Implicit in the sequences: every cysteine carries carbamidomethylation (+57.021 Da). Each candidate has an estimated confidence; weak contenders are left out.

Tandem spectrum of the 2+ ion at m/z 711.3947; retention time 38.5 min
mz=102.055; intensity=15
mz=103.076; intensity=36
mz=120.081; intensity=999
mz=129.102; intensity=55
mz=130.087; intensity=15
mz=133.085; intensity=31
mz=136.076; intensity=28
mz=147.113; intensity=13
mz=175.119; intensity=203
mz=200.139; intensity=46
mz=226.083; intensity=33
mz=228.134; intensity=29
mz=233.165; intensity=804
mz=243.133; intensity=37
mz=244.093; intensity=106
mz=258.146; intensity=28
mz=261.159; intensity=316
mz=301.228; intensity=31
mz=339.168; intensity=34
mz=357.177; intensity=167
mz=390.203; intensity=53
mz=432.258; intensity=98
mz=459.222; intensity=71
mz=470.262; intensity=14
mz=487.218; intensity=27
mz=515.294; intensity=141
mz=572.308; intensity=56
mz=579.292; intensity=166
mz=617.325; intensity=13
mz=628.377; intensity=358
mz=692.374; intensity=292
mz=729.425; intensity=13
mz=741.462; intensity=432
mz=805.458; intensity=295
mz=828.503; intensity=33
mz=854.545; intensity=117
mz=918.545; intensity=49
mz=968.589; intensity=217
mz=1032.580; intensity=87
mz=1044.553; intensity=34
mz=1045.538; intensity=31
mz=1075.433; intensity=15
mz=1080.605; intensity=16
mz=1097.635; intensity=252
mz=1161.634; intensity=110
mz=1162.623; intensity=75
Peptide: FLENLLIM(ox)SAVR (high, 99%)
Calculated mass: 1420.7748 Da; Explained intensity: 92%; Backbone bonds with an ion: 8 of 11; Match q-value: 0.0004; Protein: Clathrin heavy chain (LMXM_36_1630, E9AST4); Protein's organism: Leishmania mexicana
Peak identities:
mz=102.055; intensity=15; annotation=E immonium
mz=103.076; intensity=36; annotation=n/a
mz=120.081; intensity=999; annotation=F immonium
mz=129.102; intensity=55; annotation=n/a
mz=130.087; intensity=15; annotation=n/a
mz=133.085; intensity=31; annotation=n/a
mz=136.076; intensity=28; annotation=n/a
mz=147.113; intensity=13; annotation=n/a
mz=175.119; intensity=203; annotation=y1
mz=200.139; intensity=46; annotation=int(NL-28)
mz=226.083; intensity=33; annotation=int(EN-18)
mz=228.134; intensity=29; annotation=int(NL)
mz=233.165; intensity=804; annotation=a2
mz=243.133; intensity=37; annotation=int(LE)
mz=244.093; intensity=106; annotation=int(EN)
mz=258.146; intensity=28; annotation=int(SAV)
mz=261.159; intensity=316; annotation=b2
mz=301.228; intensity=31; annotation=n/a
mz=339.168; intensity=34; annotation=int(LEN-18)
mz=357.177; intensity=167; annotation=int(LEN)
mz=390.203; intensity=53; annotation=b3
mz=432.258; intensity=98; annotation=y4
mz=459.222; intensity=71; annotation=n/a
mz=470.262; intensity=14; annotation=int(LENL)
mz=487.218; intensity=27; annotation=b4-17
mz=515.294; intensity=141; annotation=y5-64
mz=572.308; intensity=56; annotation=y10-18^2
mz=579.292; intensity=166; annotation=y5
mz=617.325; intensity=13; annotation=b5
mz=628.377; intensity=358; annotation=y6-64
mz=692.374; intensity=292; annotation=y6
mz=729.425; intensity=13; annotation=n/a
mz=741.462; intensity=432; annotation=y7-64
mz=805.458; intensity=295; annotation=y7
mz=828.503; intensity=33; annotation=n/a
mz=854.545; intensity=117; annotation=y8-64
mz=918.545; intensity=49; annotation=y8
mz=968.589; intensity=217; annotation=y9-64
mz=1032.580; intensity=87; annotation=y9
mz=1044.553; intensity=34; annotation=n/a
mz=1045.538; intensity=31; annotation=n/a
mz=1075.433; intensity=15; annotation=n/a
mz=1080.605; intensity=16; annotation=n/a
mz=1097.635; intensity=252; annotation=y10-64
mz=1161.634; intensity=110; annotation=y10
mz=1162.623; intensity=75; annotation=n/a

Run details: Source organism: Leishmania mexicana MHOM/GT/2001/U1103. Experimental condition: run type: fraction series; time: promastigote stage; material: deflagellated cell bodies; extract: detergent-soluble (1% octylglucoside supernatant); fraction: gel slice 3. The digest was prepared with trypsin. Acquired on Q Exactive.